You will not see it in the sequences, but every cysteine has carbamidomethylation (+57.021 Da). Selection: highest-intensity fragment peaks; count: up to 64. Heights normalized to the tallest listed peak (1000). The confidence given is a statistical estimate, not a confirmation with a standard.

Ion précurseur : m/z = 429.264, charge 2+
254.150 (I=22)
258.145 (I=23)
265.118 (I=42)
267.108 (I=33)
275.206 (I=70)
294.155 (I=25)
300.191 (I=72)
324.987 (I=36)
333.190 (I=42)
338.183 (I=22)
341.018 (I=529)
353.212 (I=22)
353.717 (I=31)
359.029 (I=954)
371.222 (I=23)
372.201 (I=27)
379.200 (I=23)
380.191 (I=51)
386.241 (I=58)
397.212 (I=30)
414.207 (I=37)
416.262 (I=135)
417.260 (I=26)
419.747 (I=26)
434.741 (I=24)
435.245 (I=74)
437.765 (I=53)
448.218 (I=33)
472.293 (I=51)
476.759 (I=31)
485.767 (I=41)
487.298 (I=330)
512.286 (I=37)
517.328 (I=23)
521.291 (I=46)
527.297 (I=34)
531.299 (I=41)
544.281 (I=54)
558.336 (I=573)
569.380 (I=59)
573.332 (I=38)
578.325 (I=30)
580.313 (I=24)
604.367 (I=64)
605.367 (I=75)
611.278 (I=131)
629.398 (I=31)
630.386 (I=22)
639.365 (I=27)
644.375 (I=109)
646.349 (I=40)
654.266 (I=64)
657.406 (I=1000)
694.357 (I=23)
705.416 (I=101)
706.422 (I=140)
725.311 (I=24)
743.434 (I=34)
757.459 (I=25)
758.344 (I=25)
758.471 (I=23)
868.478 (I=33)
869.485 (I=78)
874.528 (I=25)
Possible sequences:
* TVVAAGLAR, 98%
PTMs: none; Intensity explained: 35%; Backbone bonds with an ion: 4 of 8; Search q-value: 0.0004; From protein: S-adenosylmethionine synthase (metK, Q1CY83); Location: 283-291; Residues the ladder does not order: T1-V2, G6-R9
What each peak is: 416.262 [y(4)], 487.298 [y(5)], 558.336 [y(6)], 657.406 [y(7)], 300.191 [b(3)]

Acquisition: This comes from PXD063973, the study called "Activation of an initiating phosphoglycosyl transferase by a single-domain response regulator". The material is from Myxococcus xanthus DK 1622. Conditions of this sample: strain: DK1622 background; material: cells. The enzyme used for digestion was trypsin. Data were collected with HCD fragmentation on Orbitrap Exploris 480.